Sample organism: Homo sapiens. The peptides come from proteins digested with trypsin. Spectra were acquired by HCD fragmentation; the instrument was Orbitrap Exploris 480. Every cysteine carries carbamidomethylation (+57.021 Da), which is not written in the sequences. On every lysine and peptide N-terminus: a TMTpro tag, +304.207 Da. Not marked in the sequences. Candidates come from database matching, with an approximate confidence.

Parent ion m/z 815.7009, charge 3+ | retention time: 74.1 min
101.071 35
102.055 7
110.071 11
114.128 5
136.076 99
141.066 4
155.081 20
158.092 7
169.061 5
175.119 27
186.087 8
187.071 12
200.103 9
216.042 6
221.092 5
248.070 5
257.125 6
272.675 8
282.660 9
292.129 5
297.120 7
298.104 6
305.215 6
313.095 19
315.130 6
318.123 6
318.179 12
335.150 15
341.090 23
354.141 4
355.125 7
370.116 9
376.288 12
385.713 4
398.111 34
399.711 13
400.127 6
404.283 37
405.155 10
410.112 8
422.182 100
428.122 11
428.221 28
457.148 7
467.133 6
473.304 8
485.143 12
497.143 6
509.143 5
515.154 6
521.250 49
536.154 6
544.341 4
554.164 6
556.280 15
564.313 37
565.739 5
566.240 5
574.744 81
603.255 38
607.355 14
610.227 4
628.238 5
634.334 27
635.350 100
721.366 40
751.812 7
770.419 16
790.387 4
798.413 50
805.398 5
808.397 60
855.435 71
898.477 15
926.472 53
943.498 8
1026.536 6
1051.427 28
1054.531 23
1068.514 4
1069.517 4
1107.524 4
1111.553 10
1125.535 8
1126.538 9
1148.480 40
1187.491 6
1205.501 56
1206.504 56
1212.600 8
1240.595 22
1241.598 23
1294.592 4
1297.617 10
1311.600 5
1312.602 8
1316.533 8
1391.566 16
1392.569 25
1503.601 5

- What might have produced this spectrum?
  VCAYGAQGEGPY(+79.97)SSLVSCR - 0.99

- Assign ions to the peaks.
  175.119: y1
335.150: y2
422.182: y3
521.250: y4
634.334: y5
721.366: y6
808.397: y7
1051.427: y8
1148.480: y9
574.744: y9++
1205.501: y10
603.255: y10++
1391.566: y12
404.283: b1
564.313: b2
635.350: b3
798.413: b4
855.435: b5
926.472: b6
1054.531: b7
1111.553: b8
1240.595: b9
1297.617: b10
158.092: y1-NH3
318.123: y2-NH3
405.155: y3-NH3
790.387: y7-H2O
565.739: y9-H2O++
1187.491: y10-H2O
1316.533: y11-H2O
376.288: a1
607.355: a3
770.419: a4
898.477: a6
1026.536: a7
1212.600: a9
155.081: int. GP
169.061: int. GE-H2O
186.087: int. QG
187.071: int. GE
200.103: int. AQ
221.092: int. YG
248.070: int. SC
257.125: int. GAQ
292.129: int. AYG
297.120: int. QGE-H2O
313.095: int. PY(+79.97)-CO
315.130: int. QGE
341.090: int. PY(+79.97)
398.111: int. GPY(+79.97)
410.112: int. PY(+79.97)S-H2O
428.122: int. PY(+79.97)S
485.143: int. GPY(+79.97)S
515.154: int. PY(+79.97)SS
628.238: int. PY(+79.97)SSL
101.071: imm(Q)
102.055: imm(E)
136.076: imm(Y)
216.042: imm(Y(ph))
305.215: intact tag
566.240: y9-H2O++ iso1
1206.504: y10 iso1
1241.598: b9 iso1
1392.569: y12 iso1

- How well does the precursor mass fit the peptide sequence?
  That is an error of -0.7 ppm, since the calculated m/z is 815.7015.

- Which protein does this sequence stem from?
  Integrin beta-4 (ITGB4, P16144), residues 1196 to 1214.